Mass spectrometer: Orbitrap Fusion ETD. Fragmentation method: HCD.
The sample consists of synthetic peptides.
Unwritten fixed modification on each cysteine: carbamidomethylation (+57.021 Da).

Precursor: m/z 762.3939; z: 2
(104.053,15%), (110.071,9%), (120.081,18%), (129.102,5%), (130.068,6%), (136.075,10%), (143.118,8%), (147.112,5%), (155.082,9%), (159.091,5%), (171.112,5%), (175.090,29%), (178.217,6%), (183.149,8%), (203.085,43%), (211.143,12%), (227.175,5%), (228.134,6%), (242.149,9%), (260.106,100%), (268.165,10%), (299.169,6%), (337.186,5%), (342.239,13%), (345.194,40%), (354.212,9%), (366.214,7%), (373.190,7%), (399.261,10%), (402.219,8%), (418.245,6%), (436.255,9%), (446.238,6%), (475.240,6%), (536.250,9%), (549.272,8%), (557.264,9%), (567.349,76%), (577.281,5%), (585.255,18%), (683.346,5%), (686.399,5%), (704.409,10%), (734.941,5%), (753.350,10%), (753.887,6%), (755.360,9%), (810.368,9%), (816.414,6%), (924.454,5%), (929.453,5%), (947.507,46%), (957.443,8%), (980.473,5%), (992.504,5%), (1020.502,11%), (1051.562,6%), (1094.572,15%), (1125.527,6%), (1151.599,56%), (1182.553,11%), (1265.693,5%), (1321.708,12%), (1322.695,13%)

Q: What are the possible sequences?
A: MAGLGFWGHPAGPLL
Confidence: almost certain

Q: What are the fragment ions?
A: 104.053: immonium M, 110.071: immonium H, 120.081: immonium F, 143.118: int GL-CO, 155.082: int GP, 159.091: immonium W, 171.112: int GL, 175.090: a2, 183.149: int PL-CO, 203.085: b2, 211.143: int PL, 227.175: y2-H2O, 228.134: int GLG, 242.149: int AGL, 260.106: b3, 268.165: int GPL, 299.169: int AGLG, 342.239: y3, 345.194: a4, 373.190: b4, 399.261: y4, 436.255: int PAGPL, 567.349: y6, 577.281: b6, 704.409: y7, 753.887: precursor-NH3++, 929.453: a9, 947.507: y9, 957.443: b9, 1094.572: y10, 1125.527: b11, 1151.599: y11, 1182.553: b12, 1321.708: y13, 1322.695: y13 M+1

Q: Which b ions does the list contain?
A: b2, b3, b4, b6, b9, b11 and b12.

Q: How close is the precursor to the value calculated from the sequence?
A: The calculated m/z equals 762.3950; accordingly, the error equals -1.5 ppm.

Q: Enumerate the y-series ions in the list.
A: y3, y4, y6, y7, y9, y10, y11 and y13.